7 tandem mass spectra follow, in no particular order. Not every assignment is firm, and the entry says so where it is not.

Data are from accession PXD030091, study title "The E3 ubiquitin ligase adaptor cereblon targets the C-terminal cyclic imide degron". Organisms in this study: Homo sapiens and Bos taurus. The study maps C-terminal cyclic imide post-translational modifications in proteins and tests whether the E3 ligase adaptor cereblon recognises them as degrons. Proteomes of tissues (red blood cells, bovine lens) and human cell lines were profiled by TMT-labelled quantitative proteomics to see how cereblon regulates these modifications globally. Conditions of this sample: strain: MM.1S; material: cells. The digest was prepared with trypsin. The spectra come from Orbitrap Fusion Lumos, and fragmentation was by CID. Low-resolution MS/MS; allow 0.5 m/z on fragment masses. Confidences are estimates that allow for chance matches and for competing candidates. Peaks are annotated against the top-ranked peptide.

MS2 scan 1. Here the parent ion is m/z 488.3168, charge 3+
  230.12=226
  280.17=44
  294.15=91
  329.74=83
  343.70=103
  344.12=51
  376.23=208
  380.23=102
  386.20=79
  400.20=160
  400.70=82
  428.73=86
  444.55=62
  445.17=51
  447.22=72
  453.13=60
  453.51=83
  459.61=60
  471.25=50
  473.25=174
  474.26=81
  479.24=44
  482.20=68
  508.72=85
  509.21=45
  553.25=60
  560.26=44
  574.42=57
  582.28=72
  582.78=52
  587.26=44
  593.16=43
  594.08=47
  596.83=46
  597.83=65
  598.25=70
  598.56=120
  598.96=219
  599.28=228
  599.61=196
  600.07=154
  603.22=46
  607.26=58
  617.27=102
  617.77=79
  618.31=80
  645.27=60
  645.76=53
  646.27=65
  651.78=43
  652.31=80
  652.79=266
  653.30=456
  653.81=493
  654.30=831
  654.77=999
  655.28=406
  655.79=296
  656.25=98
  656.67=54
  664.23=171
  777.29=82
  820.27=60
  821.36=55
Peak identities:
  376.23 y1 +K(+229.16)
  447.22 y2 +A
  607.26 y3 +C(+57.02)
  664.23 y4 +G
  777.29 y5 +L
  294.15 b1++ +(+229.16)-K(+229.16)
  343.70 b2++ +V
  400.20 b3++ +L
  428.73 b4++ +G
  508.72 b5++ +C(+57.02)
Ranking:
- (+229.16)-K(+229.16)VLGC(+57.02)AK(+229.16) (fairly confident)

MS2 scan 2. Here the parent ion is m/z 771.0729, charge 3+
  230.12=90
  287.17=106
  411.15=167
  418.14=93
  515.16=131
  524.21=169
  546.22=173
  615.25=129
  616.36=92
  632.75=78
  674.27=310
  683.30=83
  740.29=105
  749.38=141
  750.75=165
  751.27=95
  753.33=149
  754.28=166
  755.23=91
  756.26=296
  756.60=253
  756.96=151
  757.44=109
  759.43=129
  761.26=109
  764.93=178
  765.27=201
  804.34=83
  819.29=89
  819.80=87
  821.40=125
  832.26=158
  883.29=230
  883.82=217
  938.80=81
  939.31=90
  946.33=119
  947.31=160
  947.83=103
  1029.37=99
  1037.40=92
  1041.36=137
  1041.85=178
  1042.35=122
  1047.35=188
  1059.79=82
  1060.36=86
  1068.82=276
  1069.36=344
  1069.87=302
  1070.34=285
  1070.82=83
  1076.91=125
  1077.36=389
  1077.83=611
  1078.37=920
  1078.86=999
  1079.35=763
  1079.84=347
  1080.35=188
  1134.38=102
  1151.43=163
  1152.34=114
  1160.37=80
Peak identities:
  821.40 y5
  1037.40 y7 +SE
  1151.43 y8 +N
  632.75 y9++ +L
  683.30 y10++ +T
  740.29 y11++ +N
  819.29 y13++ +SA
  883.29 y15++ +GA
  947.31 y16++ +Q
  287.17 b1 +(+229.16)-G
  418.14 b2 +M
  546.22 b3 +Q
  674.27 b5 +GA
  761.26 b6 +S
  832.26 b7 +A
  946.33 b8 +N
  1047.35 b9 +T
  524.21 b9++
  1160.37 b10 +L
  1069.36 b17++
  804.34 y5-NH3 or a7
  765.27 precursor-H2O+++
  1152.34 y8 13C
Ranking:
- (+229.16)-GMQGASANTLNSETSTK(+229.16)R (confident)

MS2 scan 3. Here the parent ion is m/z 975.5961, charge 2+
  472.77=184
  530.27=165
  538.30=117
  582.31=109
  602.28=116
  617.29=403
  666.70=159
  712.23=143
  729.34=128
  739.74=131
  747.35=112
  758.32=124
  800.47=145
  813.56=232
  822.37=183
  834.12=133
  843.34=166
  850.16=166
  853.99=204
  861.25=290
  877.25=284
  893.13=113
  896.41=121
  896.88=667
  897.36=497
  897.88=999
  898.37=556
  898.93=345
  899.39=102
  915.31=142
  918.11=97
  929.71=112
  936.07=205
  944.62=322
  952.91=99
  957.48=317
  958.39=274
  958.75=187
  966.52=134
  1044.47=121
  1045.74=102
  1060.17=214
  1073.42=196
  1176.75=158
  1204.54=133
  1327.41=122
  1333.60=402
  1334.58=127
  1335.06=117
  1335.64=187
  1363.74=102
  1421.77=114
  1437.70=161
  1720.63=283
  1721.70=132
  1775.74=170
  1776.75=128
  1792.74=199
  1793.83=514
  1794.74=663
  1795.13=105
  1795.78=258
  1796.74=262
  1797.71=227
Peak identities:
  530.27 y3 +GPK(+229.16)
  617.29 y4 +S
  877.25 y6 +ME
  1363.74 y8 +K(+229.16)E
  944.62 b2 +(+229.16)-K(+229.16)K(+229.16)
  1073.42 b3 +E
  1204.54 b4 +M
  1333.60 b5 +E
  1045.74 a3
  966.52 precursor-H2O++
  1334.58 b5 13C
Ranking:
- (+229.16)-K(+229.16)K(+229.16)EMESGPK(+229.16) (fairly confident)

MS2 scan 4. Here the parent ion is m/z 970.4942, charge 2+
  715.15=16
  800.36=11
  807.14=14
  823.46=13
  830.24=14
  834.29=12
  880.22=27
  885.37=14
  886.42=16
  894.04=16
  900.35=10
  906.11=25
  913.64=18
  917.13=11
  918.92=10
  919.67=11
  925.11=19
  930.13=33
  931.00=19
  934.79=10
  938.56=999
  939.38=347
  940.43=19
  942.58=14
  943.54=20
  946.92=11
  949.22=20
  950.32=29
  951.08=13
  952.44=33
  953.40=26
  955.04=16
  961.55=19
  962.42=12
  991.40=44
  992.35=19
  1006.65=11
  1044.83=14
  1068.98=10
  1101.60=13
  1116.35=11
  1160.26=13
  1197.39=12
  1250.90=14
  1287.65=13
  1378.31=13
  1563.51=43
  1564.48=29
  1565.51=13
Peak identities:
  991.40 y8
  1563.51 y13
  992.35 y8 13C
  1564.48 y13 13C
Ranking:
- (+229.16)-M(+15.99)PC(+57.02)AEDYLSLILNR (fairly confident)

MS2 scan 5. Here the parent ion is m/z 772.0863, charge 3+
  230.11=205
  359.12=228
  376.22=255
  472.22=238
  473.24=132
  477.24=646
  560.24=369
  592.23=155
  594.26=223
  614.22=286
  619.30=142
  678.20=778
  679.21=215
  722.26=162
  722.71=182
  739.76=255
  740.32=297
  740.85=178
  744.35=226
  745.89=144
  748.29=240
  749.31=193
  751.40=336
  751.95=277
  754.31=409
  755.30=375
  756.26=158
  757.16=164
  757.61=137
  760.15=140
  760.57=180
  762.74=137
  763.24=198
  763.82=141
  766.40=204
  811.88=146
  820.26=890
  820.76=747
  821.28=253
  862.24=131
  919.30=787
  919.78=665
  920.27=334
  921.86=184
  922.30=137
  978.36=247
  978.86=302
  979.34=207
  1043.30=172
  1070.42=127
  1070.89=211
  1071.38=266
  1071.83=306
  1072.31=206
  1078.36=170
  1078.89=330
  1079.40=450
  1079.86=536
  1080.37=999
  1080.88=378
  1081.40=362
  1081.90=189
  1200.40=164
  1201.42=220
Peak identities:
  376.22 y1 +K(+229.16)
  477.24 y2 +T
  592.23 y3 +D
  740.32 y9++
  921.86 y12++ +FES
  978.86 y13++ +L
  359.12 b1 +(+229.16)-E
  472.22 b2 +L
  619.30 b3 +F
  748.29 b4 +E
  862.24 b11++
  919.30 b12++ +D
  560.24 b8-H2O++ or y11-H2O+++
  766.40 precursor-H2O+++
Ranking:
- (+229.16)-ELFESSTNNNK(+229.16)DTK(+229.16) (confident)

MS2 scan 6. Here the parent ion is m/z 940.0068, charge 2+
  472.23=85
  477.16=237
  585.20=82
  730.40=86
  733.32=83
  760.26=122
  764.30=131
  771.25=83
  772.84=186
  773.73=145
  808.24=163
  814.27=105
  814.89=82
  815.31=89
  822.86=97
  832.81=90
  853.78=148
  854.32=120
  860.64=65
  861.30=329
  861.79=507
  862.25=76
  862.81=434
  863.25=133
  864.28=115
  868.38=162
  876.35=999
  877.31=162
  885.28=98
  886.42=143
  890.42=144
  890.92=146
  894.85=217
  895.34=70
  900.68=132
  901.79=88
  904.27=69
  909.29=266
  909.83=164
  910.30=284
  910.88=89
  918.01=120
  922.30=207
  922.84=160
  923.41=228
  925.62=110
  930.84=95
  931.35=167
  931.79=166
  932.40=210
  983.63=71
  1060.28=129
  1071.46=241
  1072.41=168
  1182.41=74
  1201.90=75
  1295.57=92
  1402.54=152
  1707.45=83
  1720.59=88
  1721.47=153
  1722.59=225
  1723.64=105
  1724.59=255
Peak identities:
  477.16 y4
  808.24 y7 +TTE
  472.23 b2 +(+229.16)-NQ
  585.20 b3 +L
  1071.46 b5 +K(+229.16)E
  1402.54 b8 +TTE
  925.62 b4-NH3
  930.84 precursor-H2O++
  1072.41 b5 13C
Ranking:
- (+229.16)-NQLK(+229.16)ETTEAAC(+57.02)R (fairly confident)

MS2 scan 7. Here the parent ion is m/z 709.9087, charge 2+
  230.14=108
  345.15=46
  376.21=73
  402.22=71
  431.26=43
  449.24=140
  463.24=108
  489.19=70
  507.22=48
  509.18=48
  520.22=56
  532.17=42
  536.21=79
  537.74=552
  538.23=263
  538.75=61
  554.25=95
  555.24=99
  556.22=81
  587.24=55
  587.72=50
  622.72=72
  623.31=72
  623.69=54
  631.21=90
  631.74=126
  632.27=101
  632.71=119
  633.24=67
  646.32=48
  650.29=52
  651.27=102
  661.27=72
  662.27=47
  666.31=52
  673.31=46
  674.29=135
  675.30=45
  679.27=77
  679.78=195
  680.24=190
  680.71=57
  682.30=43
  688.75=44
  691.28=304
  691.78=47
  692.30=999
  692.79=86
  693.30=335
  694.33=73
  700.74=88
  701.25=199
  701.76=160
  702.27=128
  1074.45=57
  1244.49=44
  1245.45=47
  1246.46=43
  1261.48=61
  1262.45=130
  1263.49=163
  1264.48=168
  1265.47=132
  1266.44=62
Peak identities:
  537.74 y8++
  345.15 b1 +(+229.16)-D
  674.29 a2
  701.25 precursor-H2O++
  701.76 precursor-NH3++
Ranking:
- (+229.16)-DK(+229.16)SQGAQAR (tentative)